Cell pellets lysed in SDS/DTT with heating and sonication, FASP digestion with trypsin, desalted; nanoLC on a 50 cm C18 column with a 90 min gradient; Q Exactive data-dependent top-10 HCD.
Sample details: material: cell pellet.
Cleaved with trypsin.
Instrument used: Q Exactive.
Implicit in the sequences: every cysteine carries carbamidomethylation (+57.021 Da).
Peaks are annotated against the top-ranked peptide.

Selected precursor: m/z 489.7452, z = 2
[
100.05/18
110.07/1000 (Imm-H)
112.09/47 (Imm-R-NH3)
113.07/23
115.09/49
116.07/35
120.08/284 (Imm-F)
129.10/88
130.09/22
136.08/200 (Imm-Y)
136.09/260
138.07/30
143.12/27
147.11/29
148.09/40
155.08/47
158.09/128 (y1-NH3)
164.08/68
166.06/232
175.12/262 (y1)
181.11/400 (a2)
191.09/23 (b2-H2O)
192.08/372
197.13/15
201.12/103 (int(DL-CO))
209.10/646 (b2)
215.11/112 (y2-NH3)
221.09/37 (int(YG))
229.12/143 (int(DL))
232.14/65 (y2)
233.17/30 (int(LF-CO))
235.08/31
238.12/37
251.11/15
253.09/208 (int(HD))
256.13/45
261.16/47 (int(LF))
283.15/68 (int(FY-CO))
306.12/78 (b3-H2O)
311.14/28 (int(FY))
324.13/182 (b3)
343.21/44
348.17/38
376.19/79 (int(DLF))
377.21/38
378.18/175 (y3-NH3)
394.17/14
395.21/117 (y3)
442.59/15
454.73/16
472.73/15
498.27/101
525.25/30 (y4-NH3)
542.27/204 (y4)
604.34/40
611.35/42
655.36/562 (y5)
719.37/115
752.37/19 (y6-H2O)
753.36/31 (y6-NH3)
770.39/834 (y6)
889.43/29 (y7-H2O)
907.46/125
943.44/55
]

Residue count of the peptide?
8 residues.

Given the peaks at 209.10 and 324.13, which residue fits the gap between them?
Delta = 115.03; match: aspartate (D) (residue mass 115.03).

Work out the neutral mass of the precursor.
With 1.00728 as the proton mass, (m/z − 1.00728) × 2 = 977.476 Da.

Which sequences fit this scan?
AHDLFYGR
Confidence: 99%
Lower-ranked matches: none close

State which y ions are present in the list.
y1, y2, y3, y4, y5 and y6.

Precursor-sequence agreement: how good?
That is an error of +4.0 ppm, since the calculated m/z is 489.7432.

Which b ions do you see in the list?
b2 and b3.

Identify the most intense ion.
m/z 110.07, ion Imm-H, the immonium ion of histidine.